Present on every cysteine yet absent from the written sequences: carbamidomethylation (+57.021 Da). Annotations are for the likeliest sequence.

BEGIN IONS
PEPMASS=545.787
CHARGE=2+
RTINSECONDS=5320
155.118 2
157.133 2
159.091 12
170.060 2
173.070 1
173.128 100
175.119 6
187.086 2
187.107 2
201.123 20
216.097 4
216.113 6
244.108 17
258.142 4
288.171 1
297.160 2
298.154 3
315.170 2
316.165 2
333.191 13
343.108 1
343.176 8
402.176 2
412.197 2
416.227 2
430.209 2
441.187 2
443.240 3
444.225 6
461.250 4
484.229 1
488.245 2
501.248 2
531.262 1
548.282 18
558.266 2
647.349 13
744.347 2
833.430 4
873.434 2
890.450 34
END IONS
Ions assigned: a(2) 173.13 | y(7) 890.45 | b(2) 201.12 | y(4) 548.28 | int GW 244.11 | y(5) 647.35 | y(2) 333.19 | imm(W) 159.09 | int VGW 343.18 | b(4) 444.23 | int GW-CO 216.11 | int SQ 216.10 | y(6) 833.43 | b(3) 258.14 | y(3) 461.25 | y(3)-H2O 443.24 | a(4) 416.23 | int GWVS 430.21 | y(5)-H2O²⁺ 315.17 | y(2)-NH3 316.17 | int VS 187.11 | int WVSQ 501.25 | int SQW 402.18
Candidate: TVGWVSQWK
Estimated confidence: confident
Mods: none | Molecular formula: C52H75N13O13 | Explained intensity: 89% | Backbone bonds with an ion: 6 of 8 | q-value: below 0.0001 | Protein: Citrate synthase (gltA, Q5LRH1) | Protein positions: 392-400 | Species: Ruegeria pomeroyi | Residues whose order the peaks leave open: T1-V2, W8-K9

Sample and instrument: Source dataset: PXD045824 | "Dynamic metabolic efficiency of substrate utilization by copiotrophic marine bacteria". Organisms in this study: Alteromonas macleodii and Ruegeria pomeroyi DSS-3. Sample details: strain: DSS-3; material: cells; medium: acetate. Proteolytic enzyme: trypsin. Analysis was carried out on Orbitrap Fusion.